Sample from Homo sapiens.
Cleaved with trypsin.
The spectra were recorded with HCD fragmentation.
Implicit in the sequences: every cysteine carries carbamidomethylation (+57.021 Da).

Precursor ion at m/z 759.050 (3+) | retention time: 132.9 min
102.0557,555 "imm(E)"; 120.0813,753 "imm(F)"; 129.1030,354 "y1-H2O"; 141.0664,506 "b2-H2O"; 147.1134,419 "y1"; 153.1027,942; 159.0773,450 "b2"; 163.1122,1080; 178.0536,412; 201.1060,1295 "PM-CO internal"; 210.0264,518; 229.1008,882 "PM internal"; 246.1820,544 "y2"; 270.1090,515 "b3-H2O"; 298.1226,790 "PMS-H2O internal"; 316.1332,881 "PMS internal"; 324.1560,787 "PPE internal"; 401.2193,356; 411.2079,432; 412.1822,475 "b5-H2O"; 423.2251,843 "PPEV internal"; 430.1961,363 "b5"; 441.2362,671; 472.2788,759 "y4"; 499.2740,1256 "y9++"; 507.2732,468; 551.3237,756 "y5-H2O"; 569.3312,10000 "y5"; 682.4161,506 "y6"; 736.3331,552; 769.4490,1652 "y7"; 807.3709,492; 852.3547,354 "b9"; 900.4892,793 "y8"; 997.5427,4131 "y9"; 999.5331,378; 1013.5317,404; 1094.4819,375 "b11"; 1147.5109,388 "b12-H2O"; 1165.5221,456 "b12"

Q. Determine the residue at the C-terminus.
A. Lysine, i.e. K.

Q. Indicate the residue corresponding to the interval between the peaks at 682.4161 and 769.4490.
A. Taking the difference yields 87.0329, in agreement with serine (S), residue mass 87.0320.

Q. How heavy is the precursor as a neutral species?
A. Evaluating 3 × (m/z − 1.00728) gives 2274.128 Da.

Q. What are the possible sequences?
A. GTEAAGAM[Oxidation]FLEAIPMSIPPEVK (99%)

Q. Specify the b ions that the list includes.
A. b2, b5, b9, b11 and b12.

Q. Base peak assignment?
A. m/z 569.3312 is identified as y5, representing the last 5 residues (PPEVK), charge 1+.

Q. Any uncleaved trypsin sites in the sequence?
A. Zero.

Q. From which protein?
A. Alpha-1-antitrypsin (SERPINA1, P01009), residues 368 to 389.